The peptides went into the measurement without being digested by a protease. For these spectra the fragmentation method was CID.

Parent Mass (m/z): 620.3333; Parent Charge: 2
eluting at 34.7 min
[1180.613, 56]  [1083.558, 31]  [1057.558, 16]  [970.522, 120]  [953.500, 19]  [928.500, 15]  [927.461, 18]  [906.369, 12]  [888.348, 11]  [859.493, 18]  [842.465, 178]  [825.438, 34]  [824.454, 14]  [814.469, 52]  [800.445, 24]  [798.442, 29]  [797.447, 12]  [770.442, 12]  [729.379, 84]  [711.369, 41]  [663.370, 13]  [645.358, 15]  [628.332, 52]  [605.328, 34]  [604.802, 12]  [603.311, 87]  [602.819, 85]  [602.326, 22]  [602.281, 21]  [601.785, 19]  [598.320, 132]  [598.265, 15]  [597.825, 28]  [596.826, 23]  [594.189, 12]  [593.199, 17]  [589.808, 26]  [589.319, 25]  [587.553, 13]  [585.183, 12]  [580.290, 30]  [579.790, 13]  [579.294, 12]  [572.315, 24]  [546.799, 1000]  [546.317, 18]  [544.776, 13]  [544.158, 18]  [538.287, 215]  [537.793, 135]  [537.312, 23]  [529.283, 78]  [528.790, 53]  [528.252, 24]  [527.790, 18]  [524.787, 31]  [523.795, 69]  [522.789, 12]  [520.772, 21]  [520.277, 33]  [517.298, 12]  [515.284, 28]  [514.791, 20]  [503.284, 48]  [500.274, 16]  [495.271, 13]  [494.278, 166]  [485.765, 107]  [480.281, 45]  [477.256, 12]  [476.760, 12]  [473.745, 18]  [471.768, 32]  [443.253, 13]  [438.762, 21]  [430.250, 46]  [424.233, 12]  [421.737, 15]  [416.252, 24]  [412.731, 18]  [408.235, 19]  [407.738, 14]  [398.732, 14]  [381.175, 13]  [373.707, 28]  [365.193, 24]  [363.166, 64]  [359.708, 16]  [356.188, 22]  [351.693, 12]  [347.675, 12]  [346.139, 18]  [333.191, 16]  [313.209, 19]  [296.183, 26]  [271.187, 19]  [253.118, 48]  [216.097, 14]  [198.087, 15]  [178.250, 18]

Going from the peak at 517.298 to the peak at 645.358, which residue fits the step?
The gap is 128.060, which matches glutamine (Q), residue mass 128.059.

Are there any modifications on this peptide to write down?
Nope.

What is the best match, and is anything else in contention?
{"RRFGQTIQSF": "secure"}

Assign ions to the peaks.
- y2, 253.118
- y3, 381.175
- y8, 927.461
- y9, 1083.558
- b2, 313.209
- b4, 517.298
- b5, 645.358
- b6(2+), 373.707
- b7, 859.493
- b7(2+), 430.250
- b8(2+), 494.278
- b9(2+), 537.793
- y3-H2O, 363.166
- b2-NH3, 296.183
- b3-NH3, 443.253
- b4-NH3, 500.274
- b5-NH3, 628.332
- b6-NH3, 729.379
- b6-NH3(2+), 365.193
- b7-NH3, 842.465
- b7-NH3(2+), 421.737
- b8-NH3, 970.522
- b8-NH3(2+), 485.765
- b9-NH3, 1057.558
- b9-H2O(2+), 528.790
- b9-NH3(2+), 529.283

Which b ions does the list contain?
b2, b4, b5, b6, b7, b8 and b9.